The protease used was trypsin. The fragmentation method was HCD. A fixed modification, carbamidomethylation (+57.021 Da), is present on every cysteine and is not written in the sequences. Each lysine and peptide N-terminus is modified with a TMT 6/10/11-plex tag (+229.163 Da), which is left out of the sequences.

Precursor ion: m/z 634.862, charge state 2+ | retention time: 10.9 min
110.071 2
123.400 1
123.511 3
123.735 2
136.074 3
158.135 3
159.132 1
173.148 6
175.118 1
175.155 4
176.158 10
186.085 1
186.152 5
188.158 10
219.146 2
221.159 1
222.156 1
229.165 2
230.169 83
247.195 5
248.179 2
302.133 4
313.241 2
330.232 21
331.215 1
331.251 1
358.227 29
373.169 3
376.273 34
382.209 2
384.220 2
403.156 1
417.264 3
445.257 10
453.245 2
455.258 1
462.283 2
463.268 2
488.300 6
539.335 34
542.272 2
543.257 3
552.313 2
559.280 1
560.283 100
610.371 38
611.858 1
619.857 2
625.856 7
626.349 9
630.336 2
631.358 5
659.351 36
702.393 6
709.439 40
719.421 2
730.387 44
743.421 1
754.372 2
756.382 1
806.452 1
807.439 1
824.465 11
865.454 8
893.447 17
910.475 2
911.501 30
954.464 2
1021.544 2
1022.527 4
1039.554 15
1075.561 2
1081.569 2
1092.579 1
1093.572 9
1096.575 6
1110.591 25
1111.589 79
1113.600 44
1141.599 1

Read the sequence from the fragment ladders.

The precursor ion (m/z 634.862, charge 2+) has a neutral mass of 1267.709 Da.

y fragments, read from the C-terminus, starting with one water and one proton (19.018):
y1 376.273: +357.255 = K(+229.16)
y2 539.335: +163.062 = Y
y3 610.371: +71.036 = A
y4 709.439: +99.068 = V
y5 824.465: +115.026 = D
y6 911.501: +87.036 = S
Last y ion to whole peptide (MH+): 357.22 = Q with the terminal +229.16

b ions in order from the N-terminus, measured from a proton (1.007):
b1 358.227: +357.220 = Q with the terminal +229.16
b2 445.257: +87.030 = S
b3 560.283: +115.026 = D
b4 659.351: +99.068 = V
b5 730.387: +71.036 = A
b6 893.447: +163.060 = Y
What remains between the final b ion and the whole peptide (MH+, less water)? 357.26 = K(+229.16)

QSDVAYK is the matched peptide, and its calculated mass is 1267.718 Da.

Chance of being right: 99%
Peak annotations:
376.273  y1
539.335  y2
610.371  y3
709.439  y4
824.465  y5
911.501  y6
358.227  b1
445.257  b2
560.283  b3
659.351  b4
730.387  b5
893.447  b6
806.452  y5-H2O
807.439  y5-NH3
542.272  b3-H2O
543.257  b3-NH3
330.232  a1
417.264  a2
631.358  a4
702.393  a5
865.454  a6
625.856  precursor-H2O^2
626.349  precursor-NH3^2
302.133  internal SDV
373.169  internal SDVA
136.074  immonium Y
230.169  whole tag